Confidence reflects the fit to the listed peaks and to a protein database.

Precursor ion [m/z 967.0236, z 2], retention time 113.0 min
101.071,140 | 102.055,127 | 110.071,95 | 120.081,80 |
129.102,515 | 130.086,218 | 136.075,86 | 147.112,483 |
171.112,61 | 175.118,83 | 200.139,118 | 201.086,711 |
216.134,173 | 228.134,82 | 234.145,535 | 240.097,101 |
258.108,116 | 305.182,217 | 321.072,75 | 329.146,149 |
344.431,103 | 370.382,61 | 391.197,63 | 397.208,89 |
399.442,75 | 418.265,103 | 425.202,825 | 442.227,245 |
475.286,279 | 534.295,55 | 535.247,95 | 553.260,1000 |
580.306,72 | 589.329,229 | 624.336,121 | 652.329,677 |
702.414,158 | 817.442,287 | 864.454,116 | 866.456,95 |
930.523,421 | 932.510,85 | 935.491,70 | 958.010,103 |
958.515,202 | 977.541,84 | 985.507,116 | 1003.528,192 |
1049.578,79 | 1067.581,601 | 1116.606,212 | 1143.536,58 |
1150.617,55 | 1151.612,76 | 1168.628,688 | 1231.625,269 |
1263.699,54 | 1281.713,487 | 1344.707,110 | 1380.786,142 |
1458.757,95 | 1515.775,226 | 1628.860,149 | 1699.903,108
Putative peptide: (pyro)-QLAEQVLTHLDLNGIASK (confident)
Modified residues: cyclisation to pyroglutamate on the N-terminus; Elemental formula: C85H141N23O28; Error: +0.5 ppm; Bond coverage: 14 of 17; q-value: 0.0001; Source protein: Arginine--tRNA ligase (argS, Q8XCH2); Position in protein: 57-74; Stretches of unproven order: Q1-E4
Matched peaks: 147.112 y1 | 234.145 y2 | 305.182 y3 | 418.265 y4 | 475.286 y5 | 589.329 y6 | 702.414 y7 | 817.442 y8 | 930.523 y9 | 1067.581 y10 | 534.295 y10++ | 1168.628 y11 | 1281.713 y12 | 1380.786 y13 | 425.202 b4 | 553.260 b5 | 652.329 b6 | 866.456 b8 | 1116.606 b10 | 1231.625 b11 | 1344.707 b12 | 1458.757 b13 | 1515.775 b14 | 1628.860 b15 | 1699.903 b16 | 129.102 y1-H2O | 130.086 y1-NH3 | 216.134 y2-H2O | 1049.578 y10-H2O | 1150.617 y11-H2O | 1151.612 y11-NH3 | 1263.699 y12-H2O | 535.247 b5-H2O | 985.507 b9-H2O | 397.208 a4 | 624.336 a6 | 958.010 precursor-H2O++ | 958.515 precursor-NH3++ | 171.112 internal-GI | 200.139 internal-QV-CO | 201.086 internal-AE | 228.134 internal-QV | 240.097 internal-EQ-H2O | 258.108 internal-EQ | 329.146 internal-AEQ | 442.227 internal-LAEQ | 101.071 immonium Q | 102.055 immonium E | 110.071 immonium H

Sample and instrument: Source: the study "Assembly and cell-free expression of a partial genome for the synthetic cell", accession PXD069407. Sample details: material: cell-free expression reaction (PURE system); time: 16 h at 37 °C; extract: tryptic digest. Cleaved with trypsin. The mass spectrometer was Q Exactive.